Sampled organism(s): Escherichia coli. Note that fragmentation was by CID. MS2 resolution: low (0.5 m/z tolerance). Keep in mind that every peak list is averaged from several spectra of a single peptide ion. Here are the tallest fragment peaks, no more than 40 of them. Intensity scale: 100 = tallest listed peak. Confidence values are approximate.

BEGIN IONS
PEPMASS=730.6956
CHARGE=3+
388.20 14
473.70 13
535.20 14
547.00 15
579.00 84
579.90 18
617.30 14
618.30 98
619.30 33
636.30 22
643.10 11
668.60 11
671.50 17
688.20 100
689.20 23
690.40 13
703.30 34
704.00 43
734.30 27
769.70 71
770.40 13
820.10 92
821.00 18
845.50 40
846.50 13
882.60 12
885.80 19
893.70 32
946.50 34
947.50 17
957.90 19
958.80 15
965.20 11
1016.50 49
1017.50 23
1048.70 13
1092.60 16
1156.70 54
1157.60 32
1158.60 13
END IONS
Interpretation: QM(+15.99)EFTVPGGAPITGFLHM(+15.99)PK (very likely, 90%)
PTMs: oxidation on M2 and oxidation on M18; Chemical formula: C99H152N24O28S2; Monoisotopic mass: 2189.0649 Da; Share of listed intensity explained: 59%; Bonds covered: 10 of 19; From protein: Esterase FrsA (frsA, P04335); Residues: 170-189
Matched peaks:
845.50 y7
946.50 y8
1156.70 y10
579.00 y10^2
643.10 y12^2
671.50 y13^2
769.70 y15^2
820.10 y16^2
893.70 y17^2
957.90 y18^2
688.20 y19^3
770.40 y6-H2O
388.20 b3-NH3
535.20 b4-NH3
636.30 b5-NH3
734.30 b6-H2O
965.20 b18-H2O^2
846.50 y7 M+1
947.50 y8 M+1
1157.60 y10 M+1